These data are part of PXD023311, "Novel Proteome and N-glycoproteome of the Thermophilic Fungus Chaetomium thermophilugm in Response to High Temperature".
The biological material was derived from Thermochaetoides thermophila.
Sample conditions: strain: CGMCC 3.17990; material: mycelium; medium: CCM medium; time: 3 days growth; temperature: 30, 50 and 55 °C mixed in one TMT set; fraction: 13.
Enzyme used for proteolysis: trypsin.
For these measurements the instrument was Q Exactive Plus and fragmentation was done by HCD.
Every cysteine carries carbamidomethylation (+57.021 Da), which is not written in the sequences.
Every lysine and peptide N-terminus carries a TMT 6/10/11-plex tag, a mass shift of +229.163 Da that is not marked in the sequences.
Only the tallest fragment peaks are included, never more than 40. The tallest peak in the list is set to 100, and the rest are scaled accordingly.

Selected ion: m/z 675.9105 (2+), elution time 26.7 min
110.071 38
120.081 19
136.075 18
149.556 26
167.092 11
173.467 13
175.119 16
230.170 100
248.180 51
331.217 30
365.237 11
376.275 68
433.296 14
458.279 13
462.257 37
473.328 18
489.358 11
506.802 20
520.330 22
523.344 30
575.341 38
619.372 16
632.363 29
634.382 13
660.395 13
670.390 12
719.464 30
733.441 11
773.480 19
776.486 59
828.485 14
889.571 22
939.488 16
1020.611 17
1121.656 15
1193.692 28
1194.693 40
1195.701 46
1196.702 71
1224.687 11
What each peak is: 120.081 is imm. F, 230.170 is intact tag, 331.217 is b(1), 376.275 is y(1), 462.257 is b(2), 523.344 is y(2), 575.341 is b(3), 632.363 is b(4), 719.464 is y(4), 776.486 is y(5), 828.485 is b(6), 889.571 is y(6), 1020.611 is y(7)
Best match: TMLGPVFK [0.99]
Precursor error: -6.1 ppm; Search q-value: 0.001; Source protein: Putative woronin body protein (CTHT_0014000, G0S1L2); Protein positions: 447-454; Protein's organism: Chaetomium thermophilum; Measured neutral mass: 1349.806 Da; Peptide ends: one end was not made by the enzyme